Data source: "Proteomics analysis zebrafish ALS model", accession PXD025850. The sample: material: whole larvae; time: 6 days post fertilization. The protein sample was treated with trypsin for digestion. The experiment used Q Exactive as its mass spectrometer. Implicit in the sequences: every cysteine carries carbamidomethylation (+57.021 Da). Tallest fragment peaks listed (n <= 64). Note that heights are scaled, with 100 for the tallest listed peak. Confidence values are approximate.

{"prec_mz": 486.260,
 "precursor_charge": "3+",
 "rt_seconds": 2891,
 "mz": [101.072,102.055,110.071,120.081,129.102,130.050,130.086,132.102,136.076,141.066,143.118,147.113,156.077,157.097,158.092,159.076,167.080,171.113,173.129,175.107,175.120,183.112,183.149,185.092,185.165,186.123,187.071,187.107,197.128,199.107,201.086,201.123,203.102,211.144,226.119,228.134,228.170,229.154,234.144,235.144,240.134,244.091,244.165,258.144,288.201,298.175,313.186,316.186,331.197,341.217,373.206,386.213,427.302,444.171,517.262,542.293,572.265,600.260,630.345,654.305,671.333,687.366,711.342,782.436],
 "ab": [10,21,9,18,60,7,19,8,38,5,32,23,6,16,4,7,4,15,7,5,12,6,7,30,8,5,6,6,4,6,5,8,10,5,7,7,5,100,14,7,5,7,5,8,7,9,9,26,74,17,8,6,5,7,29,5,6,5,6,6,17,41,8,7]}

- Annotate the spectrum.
  147.11 -> y1 +K; 234.14 -> y2 +S; 331.20 -> y3 +P; 517.26 -> y5 +GE; 630.35 -> y6 +L; 687.37 -> y7 +G; 228.17 -> b2 +VK; 542.29 -> b5 +AEN; 671.33 -> b6 +E; 129.10 -> y1-H2O; 130.09 -> y1-NH3; 313.19 -> y3-H2O; 157.10 -> y3-H2O++; 211.14 -> b2-NH3; 654.31 -> b6-NH3; 228.13 -> int. GLG; 444.17 -> int. AENE; 102.06 -> immonium E

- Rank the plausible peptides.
  VKAENEVGLGEPSK
Probability: 99%
Also possible: nothing close